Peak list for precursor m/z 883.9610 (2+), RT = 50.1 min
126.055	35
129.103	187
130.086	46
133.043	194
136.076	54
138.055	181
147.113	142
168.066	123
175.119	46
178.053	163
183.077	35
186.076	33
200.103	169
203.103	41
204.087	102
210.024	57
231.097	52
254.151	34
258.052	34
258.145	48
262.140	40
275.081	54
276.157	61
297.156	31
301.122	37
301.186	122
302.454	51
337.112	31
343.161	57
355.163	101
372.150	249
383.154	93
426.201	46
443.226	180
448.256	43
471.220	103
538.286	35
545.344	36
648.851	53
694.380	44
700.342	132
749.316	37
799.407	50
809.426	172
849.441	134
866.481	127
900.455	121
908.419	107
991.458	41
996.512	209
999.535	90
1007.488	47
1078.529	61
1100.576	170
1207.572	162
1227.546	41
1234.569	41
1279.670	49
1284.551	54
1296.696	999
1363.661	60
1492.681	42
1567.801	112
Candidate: AQGDVPVTVTVHDFPGK
Assignment confidence: very high
Formula: C79H123N21O25 | Cleavages seen: 11 of 16 | Taxon: Homo sapiens | Termini: one end was not made by the enzyme | Residues the ladder does not order: A1-Q2, G3-D4, P6-V7, H12-D13, P15-G16
Matched peaks:
126.055	35 <?>
129.103	187 <y1-H2O>
130.086	46 <y1-NH3>
133.043	194 <?>
136.076	54 <?>
138.055	181 <?>
147.113	142 <y1>
168.066	123 <?>
175.119	46 <?>
178.053	163 <?>
183.077	35 <b2-NH3>
186.076	33 <?>
200.103	169 <b2>
203.103	41 <?>
204.087	102 <?>
210.024	57 <?>
231.097	52 <?>
254.151	34 <?>
258.052	34 <?>
258.145	48 <?>
262.140	40 <?>
275.081	54 <?>
276.157	61 <?>
297.156	31 <?>
301.122	37 <?>
301.186	122 <y3>
302.454	51 <?>
337.112	31 <?>
343.161	57 <?>
355.163	101 <?>
372.150	249 <b4>
383.154	93 <?>
426.201	46 <?>
443.226	180 <a5>
448.256	43 <y4>
471.220	103 <b5>
538.286	35 <?>
545.344	36 <?>
648.851	53 <y12++>
694.380	44 <?>
700.342	132 <y6>
749.316	37 <?>
799.407	50 <y7>
809.426	172 <?>
849.441	134 <b9-H2O>
866.481	127 <?>
900.455	121 <y8>
908.419	107 <?>
991.458	41 <?>
996.512	209 <?>
999.535	90 <y9>
1007.488	47 <?>
1078.529	61 <?>
1100.576	170 <y10>
1207.572	162 <?>
1227.546	41 <?>
1234.569	41 <?>
1279.670	49 <y12-NH3>
1284.551	54 <?>
1296.696	999 <y12>
1363.661	60 <?>
1492.681	42 <?>
1567.801	112 <y15>

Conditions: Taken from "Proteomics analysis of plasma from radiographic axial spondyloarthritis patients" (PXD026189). The sample originates from Homo sapiens. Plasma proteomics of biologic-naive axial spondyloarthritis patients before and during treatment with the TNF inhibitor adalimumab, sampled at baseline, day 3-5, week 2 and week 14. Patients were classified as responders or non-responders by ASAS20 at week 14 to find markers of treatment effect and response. The sample: material: depleted plasma; treatment: adalimumab; clinical group: axial spondyloarthritis, non-responder. Proteins were subjected to digestion with trypsin. What were the spectra measured on? Q Exactive HF.